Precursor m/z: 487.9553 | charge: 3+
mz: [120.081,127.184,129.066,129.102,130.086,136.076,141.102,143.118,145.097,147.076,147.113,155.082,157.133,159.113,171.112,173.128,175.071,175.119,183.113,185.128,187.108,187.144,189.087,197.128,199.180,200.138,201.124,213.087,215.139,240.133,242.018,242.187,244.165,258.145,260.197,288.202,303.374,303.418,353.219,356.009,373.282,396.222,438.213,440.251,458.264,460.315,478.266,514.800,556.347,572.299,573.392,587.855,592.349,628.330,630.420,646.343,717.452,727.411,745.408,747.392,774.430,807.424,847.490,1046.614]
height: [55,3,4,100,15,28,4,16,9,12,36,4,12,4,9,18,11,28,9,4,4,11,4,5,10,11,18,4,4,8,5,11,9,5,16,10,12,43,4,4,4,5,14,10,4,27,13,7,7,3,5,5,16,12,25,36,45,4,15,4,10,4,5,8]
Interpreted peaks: 147.113 = y1+ +K; 260.197 = y2+ +I; 373.282 = y3+ +L; 187.144 = y3++; 460.315 = y4+ +S; 573.392 = y5+ +I; 630.420 = y6+ +G; 717.452 = y7+ +S; 1046.614 = y10+ +TEV; 587.855 = y11++ +K; 175.071 = b2+ +SS; 646.343 = b6+; 745.408 = b7+ +V; 129.102 = y1-H2O+; 130.086 = y1-NH3+; 242.187 = y2-H2O+; 514.800 = y10-H2O++; 628.330 = b6-H2O+; 727.411 = b7-H2O+; 147.076 = a2+; 240.133 = internal SGI-H2O; 258.145 = internal SGI; 458.264 = internal KTEV
Top hit: SSLKTEVSGISLIK 0.99
Mods: none
Chemical formula: C64H116N16O22
Error: -0.6 ppm
Backbone bonds with an ion: 11 of 13
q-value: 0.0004
Observed mass: 1460.844 Da
Order taken from the database: T5-E6

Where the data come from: Protease for the digest: trypsin. These are HCD spectra.